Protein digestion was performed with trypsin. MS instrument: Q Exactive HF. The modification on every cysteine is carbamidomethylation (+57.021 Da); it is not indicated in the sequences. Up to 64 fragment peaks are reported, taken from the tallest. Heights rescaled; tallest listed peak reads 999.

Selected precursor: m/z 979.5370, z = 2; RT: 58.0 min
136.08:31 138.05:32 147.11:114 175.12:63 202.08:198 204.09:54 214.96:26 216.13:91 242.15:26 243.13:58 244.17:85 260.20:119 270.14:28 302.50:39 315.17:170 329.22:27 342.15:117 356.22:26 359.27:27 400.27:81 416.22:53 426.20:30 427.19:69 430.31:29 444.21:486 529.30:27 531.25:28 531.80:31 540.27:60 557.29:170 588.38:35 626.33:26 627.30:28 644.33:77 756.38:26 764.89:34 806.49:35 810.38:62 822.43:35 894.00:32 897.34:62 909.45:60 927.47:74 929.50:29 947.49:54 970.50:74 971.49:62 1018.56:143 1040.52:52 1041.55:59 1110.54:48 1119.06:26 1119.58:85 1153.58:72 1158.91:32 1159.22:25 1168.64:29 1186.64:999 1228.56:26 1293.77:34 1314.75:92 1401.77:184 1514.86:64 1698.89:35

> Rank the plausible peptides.
  SNLEISKPAPDFAGTAVIK (prob. 99%)

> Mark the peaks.
1186.64 (y12+); 444.21 (b4+); 202.08 (b2+); 1401.77 (y14+); 557.29 (b5+); 315.17 (b3+); 1018.56 (y10+); 260.20 (y2+); 147.11 (y1+); 1314.75 (y13+); 216.13 (int. SK); 644.33 (b6+); 427.19 (b4-NH3+); 1514.86 (y15+); 540.27 (b5-NH3+); 243.13 (int. LE); 416.22 (a4+); 588.38 (y6+); 806.49 (y8+); 1698.89 (b17+); 764.89 (b15++); 426.20 (b4-H2O+); 430.31 (y4+); 1168.64 (y12-H2O+); 627.30 (b6-NH3+); 529.30 (a5+); 359.27 (y3+); 329.22 (int. ISK); 356.22 (int. LEI)

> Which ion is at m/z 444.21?
The peak at m/z 444.21 is the ion b4+, which here means the first 4 residues (SNLE), charge 1+.

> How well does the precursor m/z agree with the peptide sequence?
Using the theoretical m/z of 979.5333, one obtains an error of +3.8 ppm.